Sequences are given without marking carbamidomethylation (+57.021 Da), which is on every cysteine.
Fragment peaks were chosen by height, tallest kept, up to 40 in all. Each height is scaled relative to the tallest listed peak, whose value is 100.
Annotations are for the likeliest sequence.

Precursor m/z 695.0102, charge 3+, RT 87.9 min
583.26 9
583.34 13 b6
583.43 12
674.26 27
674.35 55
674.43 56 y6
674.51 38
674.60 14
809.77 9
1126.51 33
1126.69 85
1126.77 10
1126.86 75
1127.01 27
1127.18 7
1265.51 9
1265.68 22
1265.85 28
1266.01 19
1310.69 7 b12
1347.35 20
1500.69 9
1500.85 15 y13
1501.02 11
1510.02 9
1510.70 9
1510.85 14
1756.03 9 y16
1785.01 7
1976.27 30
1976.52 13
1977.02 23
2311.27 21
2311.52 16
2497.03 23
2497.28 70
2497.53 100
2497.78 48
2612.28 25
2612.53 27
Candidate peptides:
  VVEPSAPLSWDEVPMN(deam)GVR, low, 40%
Precursor neutral mass: 2082.009 Da

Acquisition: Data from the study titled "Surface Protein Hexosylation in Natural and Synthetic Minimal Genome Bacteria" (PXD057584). The study's record names Mycoplasmoides genitalium G37 and Mycoplasma mycoides subsp. capri str. GM12. Experimental condition: strain: JCVI-Syn3A; material: membrane-enriched cell fraction; genotype: synthetic minimal genome; medium: SP4 medium with 3 mg/mL maltose; time: stationary phase; extract: trypsin/Lys-C digest, C18 cleanup. Peptides were generated by digestion with trypsin. What were the spectra measured on? LTQ Orbitrap Velos Pro. The fragment scans are low resolution (about ±0.5 m/z).